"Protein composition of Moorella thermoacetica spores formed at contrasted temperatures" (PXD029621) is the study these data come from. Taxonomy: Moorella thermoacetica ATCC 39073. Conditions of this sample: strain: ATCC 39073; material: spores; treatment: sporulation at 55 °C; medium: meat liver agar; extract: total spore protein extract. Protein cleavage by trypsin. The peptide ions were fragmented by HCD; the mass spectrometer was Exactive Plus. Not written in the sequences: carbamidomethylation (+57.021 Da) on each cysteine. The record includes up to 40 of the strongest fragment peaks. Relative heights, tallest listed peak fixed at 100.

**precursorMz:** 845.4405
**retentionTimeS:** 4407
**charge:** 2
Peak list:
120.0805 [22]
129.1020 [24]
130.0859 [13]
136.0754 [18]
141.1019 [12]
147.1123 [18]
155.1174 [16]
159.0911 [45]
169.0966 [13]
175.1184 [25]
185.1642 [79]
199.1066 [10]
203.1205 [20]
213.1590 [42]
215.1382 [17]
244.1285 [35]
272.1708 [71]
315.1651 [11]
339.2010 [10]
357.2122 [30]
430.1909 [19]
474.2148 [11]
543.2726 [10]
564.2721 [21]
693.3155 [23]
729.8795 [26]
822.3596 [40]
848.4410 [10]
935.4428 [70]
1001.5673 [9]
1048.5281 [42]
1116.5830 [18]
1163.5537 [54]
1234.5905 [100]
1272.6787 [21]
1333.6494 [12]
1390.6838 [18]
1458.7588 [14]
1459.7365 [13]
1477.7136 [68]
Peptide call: LVSGVADILEEYEPR [very high, 99%]
Modified residues: none
Elemental formula: C75H120N18O26
Monoisotopic mass: 1688.8621 Da
Precursor mass error: +2.6 ppm
Intensity explained: 68%
Bond coverage: 12 of 14
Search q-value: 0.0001
Order not shown by the fragments: L1-V2, Y12-E13
Annotation: 175.1184 [y1 +R] | 272.1708 [y2 +P] | 564.2721 [y4 +YE] | 693.3155 [y5 +E] | 822.3596 [y6 +E] | 935.4428 [y7 +L] | 1048.5281 [y8 +I] | 1163.5537 [y9 +D] | 1234.5905 [y10 +A] | 1333.6494 [y11 +V] | 1390.6838 [y12 +G] | 1477.7136 [y13 +S] | 213.1590 [b2 +LV] | 357.2122 [b4 +SG] | 339.2010 [b4-H2O] | 185.1642 [a2] | 244.1285 [int(VSG)] | 315.1651 [int(SGVA)] | 136.0754 [imm Y]